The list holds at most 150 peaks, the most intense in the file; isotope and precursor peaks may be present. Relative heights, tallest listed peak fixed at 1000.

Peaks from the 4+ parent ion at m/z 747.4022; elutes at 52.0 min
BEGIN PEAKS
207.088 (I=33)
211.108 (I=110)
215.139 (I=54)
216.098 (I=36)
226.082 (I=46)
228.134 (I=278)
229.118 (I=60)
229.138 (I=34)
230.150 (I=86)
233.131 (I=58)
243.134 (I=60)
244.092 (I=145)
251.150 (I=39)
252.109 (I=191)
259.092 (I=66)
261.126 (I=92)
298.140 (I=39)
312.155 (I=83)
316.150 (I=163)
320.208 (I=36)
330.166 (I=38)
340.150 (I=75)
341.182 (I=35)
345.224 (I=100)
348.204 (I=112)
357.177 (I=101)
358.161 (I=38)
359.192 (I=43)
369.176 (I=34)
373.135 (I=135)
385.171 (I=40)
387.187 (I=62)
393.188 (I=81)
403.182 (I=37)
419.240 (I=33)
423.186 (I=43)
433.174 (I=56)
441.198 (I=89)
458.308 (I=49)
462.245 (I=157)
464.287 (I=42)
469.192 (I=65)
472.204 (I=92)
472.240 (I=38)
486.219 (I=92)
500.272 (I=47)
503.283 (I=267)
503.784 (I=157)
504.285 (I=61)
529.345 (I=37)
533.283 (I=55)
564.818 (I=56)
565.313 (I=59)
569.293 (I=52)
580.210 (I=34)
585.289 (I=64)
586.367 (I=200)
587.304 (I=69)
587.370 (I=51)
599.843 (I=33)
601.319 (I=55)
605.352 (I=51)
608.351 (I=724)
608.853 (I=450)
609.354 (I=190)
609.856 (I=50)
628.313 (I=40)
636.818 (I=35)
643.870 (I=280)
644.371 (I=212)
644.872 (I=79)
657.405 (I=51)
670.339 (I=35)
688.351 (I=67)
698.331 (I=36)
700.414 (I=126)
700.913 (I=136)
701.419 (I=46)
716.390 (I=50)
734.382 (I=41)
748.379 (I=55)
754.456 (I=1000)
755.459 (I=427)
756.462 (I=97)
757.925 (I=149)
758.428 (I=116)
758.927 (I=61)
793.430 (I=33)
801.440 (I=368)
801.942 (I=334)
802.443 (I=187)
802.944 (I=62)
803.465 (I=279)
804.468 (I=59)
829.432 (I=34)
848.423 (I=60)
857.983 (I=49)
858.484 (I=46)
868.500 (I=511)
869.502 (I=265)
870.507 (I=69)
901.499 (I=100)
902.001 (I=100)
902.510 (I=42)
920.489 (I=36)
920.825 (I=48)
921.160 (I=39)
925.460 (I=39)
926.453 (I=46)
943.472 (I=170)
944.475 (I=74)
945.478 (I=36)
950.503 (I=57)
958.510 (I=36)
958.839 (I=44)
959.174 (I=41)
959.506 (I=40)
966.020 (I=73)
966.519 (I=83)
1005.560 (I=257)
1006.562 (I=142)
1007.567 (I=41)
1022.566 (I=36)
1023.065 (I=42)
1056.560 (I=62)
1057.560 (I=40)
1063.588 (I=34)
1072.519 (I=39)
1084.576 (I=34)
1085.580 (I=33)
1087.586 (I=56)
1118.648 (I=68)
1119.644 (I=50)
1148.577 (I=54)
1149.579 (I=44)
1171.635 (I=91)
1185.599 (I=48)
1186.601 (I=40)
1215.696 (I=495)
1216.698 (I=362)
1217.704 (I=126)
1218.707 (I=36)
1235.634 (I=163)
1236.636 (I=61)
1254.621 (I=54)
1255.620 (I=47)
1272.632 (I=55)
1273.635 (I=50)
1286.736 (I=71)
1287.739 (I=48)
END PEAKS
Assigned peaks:
mz,ion
345.224,y3 +GIR
458.308,y4 +I
529.345,y5 +A
586.367,y6 +G
657.405,y7 +A
754.456,y8 +P
868.500,y9 +N
1005.560,y10 +H
503.283,y10++
1118.648,y11 +L
1215.696,y12 +P
608.351,y12++
1286.736,y13 +A
643.870,y13++
700.414,y14++ +L
757.925,y15++ +D
801.440,y16++ +S
857.983,y17++ +L
901.499,y18++ +S
966.020,y19++ +E
1022.566,y20++ +I
920.489,y26+++
958.510,y27+++ +N
228.134,b2 +IN
357.177,b3 +E
486.219,b4 +E
585.289,b5 +V
943.472,b8 +TKE
472.240,b8++
1056.560,b9 +I
1185.599,b10 +E
1272.632,b11 +S
636.818,b11++
599.843,y12-NH3++
211.108,b2-NH3
340.150,b3-NH3
469.192,b4-NH3
925.460,b8-H2O
926.453,b8-NH3
1254.621,b11-H2O
215.139,internal EI-CO
216.098,internal NE-CO
226.082,internal NE-H2O
229.118,internal EV
230.150,internal TK
243.134,internal EI
244.092,internal NE
251.150,internal LH
252.109,internal HN
259.092,internal EE
298.140,internal LSD-H2O
312.155,internal EVT-H2O
316.150,internal LSD
330.166,internal EVT
341.182,internal TKE-H2O
348.204,internal PLH
358.161,internal EEV
359.192,internal TKE
373.135,internal NEE
387.187,internal SDLA
403.182,internal SLSD
419.240,internal APLH
462.245,internal PLHN
472.204,internal NEEV
500.272,internal KEIE
229.138,b2 isotope
503.784,y10++ isotope
504.285,y10++ 2nd isotope
587.370,y6 isotope
608.853,y12++ isotope
609.354,y12++ 2nd isotope
609.856,y12++ 3rd isotope
644.371,y13++ isotope
644.872,y13++ 2nd isotope
700.913,y14++ isotope
701.419,y14++ 2nd isotope
755.459,y8 isotope
756.462,y8 2nd isotope
758.428,y15++ isotope
758.927,y15++ 2nd isotope
801.942,y16++ isotope
802.443,y16++ 2nd isotope
802.944,y16++ 3rd isotope
858.484,y17++ isotope
869.502,y9 isotope
870.507,y9 2nd isotope
902.001,y18++ isotope
902.510,y18++ 2nd isotope
920.825,y26+++ isotope
921.160,y26+++ 2nd isotope
944.475,b8 isotope
945.478,b8 2nd isotope
958.839,y27+++ isotope
959.174,y27+++ 2nd isotope
959.506,y27+++ 3rd isotope
966.519,y19++ isotope
1006.562,y10 isotope
1007.567,y10 2nd isotope
1023.065,y20++ isotope
1057.560,b9 isotope
1119.644,y11 isotope
1186.601,b10 isotope
1216.698,y12 isotope
1217.704,y12 2nd isotope
1218.707,y12 3rd isotope
1255.620,b11-H2O isotope
1273.635,b11 isotope
1287.739,y13 isotope
Putative IDs:
1. INEEVTKEIESLSDLAPLHNPAGAIGIR (99%)
Elemental formula: C130H216N36O44 | Monoisotopic mass: 2985.5771 Da | Precursor error: +0.9 ppm | Cleavages seen: 23 of 27 | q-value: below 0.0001 | Protein: Acetate kinase (ackA, B6ESI8) | Measured neutral mass: 2985.580 Da | Order taken from the database: T6-E8, G26-R28

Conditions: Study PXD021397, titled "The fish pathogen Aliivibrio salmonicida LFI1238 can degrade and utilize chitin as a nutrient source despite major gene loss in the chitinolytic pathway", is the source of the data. The material is from Aliivibrio salmonicida LFI1238. The sample: strain: LFI1238; medium: minimal medium with 1% beta-chitin as sole carbon source; time: mid-exponential phase. The proteins were cleaved with trypsin. Note that the data were acquired on Q Exactive with HCD fragmentation.